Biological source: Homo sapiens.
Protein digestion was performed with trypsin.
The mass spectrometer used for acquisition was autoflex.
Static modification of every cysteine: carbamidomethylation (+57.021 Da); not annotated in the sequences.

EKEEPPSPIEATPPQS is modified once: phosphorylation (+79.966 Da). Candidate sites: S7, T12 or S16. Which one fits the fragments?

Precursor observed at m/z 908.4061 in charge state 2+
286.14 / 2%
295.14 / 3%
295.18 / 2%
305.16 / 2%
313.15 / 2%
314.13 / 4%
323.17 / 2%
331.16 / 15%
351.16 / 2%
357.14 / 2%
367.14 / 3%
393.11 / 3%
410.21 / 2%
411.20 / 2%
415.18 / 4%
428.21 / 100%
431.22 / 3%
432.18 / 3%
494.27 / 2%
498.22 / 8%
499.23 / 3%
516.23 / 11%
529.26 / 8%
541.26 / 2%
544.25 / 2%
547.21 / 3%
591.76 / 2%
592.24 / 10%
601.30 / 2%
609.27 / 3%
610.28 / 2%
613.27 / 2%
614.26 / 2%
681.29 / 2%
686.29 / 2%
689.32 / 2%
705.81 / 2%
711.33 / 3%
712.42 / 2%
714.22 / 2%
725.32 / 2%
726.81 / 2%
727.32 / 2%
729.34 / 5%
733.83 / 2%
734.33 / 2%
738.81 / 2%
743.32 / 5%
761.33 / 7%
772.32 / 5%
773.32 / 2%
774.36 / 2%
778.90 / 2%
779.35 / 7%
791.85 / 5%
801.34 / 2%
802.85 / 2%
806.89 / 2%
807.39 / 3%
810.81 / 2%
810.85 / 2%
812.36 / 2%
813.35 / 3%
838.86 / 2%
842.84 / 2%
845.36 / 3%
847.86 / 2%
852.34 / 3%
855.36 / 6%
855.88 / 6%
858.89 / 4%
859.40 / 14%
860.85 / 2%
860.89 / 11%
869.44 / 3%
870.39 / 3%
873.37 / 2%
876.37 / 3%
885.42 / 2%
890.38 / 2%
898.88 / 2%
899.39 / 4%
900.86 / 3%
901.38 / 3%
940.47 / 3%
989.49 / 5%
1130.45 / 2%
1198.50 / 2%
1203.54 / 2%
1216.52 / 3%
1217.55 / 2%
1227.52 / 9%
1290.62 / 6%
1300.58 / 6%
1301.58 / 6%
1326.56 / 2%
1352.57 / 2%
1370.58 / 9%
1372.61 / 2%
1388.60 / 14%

So it is S7: EKEEPPS[Phospho]PIEATPPQS. The modification must be on S7, not on T12, to fit y5 at 529.26, y7 at 729.34 and b10 at 1216.52. The evidence from y3 at 331.16, y4 at 428.21 and b12 at 1388.60 fits S7 and not S16.

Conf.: 99%
Identified fragments: 313.15: y3-18 | 314.13: y3-17 | 323.17: int(PPQ) | 331.16: y3 | 410.21: y4-18 | 428.21: y4 | 498.22: b4-18 | 516.23: b4 | 529.26: y5 | 544.25: b9^2 | 686.29: b12-17^2 | 711.33: y7-18 | 729.34: y7 | 734.33: b13-18^2 | 743.32: b13^2 | 779.35: b7-98 | 791.85: b14^2 | 806.89: b15-98^2 | 807.39: b15-98^2 isotope | 855.88: b15^2 | 899.39: parent-18^2 | 989.49: b9-98 | 1198.50: b10-18 | 1203.54: y11 | 1216.52: b10 | 1290.62: b12-98 | 1300.58: y12 | 1301.58: y12 isotope | 1370.58: b12-18 | 1388.60: b12